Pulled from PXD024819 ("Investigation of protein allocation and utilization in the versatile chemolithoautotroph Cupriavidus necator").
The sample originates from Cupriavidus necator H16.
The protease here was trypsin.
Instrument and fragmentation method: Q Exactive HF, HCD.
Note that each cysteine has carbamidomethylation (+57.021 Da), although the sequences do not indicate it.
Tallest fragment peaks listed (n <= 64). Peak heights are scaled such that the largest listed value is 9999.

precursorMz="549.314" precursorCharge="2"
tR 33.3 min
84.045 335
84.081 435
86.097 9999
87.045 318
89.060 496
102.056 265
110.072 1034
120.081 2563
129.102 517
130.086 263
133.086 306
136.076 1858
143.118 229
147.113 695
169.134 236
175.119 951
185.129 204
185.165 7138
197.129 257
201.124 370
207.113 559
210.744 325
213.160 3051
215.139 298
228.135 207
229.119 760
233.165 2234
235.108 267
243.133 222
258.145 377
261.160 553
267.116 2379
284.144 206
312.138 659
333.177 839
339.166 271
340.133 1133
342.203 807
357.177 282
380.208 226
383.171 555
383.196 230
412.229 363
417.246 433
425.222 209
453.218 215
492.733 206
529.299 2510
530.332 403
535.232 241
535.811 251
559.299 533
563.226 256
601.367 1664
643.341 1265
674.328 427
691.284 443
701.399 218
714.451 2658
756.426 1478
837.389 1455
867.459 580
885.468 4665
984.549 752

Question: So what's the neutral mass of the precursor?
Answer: M = (m/z − 1.00728) × 2 = 1096.613 Da.

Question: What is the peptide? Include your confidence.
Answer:
- IVELNPVGEK 99%

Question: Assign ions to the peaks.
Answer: y1 = 147.113; y3 = 333.177; y5 = 529.299; y6 = 643.341; y7 = 756.426; y8 = 885.468; b2 = 213.160; b3 = 342.203; y1-H2O = 129.102; y1-NH3 = 130.086; y2-H2O = 258.145; y8-H2O = 867.459; a2 = 185.165; internal PV-CO = 169.134; internal PV = 197.129; internal VE-CO = 201.124; internal EL-CO = 215.139; internal LN = 228.135; internal VE = 229.119; internal EL = 243.133; internal ELN-H2O = 339.166; internal ELN = 357.177; internal PVGE = 383.196; immonium E-H2O = 84.045; immonium K-NH3 = 84.081; immonium L/I = 86.097; immonium E = 102.056

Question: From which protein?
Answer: Protein GrpE (grpE, Q0KCJ3), residues 130 to 139.

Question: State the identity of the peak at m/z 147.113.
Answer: The ion y1 accounts for m/z 147.113: the last residue (K), charge 1+.

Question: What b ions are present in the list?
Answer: b2 and b3.

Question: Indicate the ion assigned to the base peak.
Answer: The peak at m/z 86.097 belongs to immonium L/I, i.e. the immonium ion of leucine or isoleucine.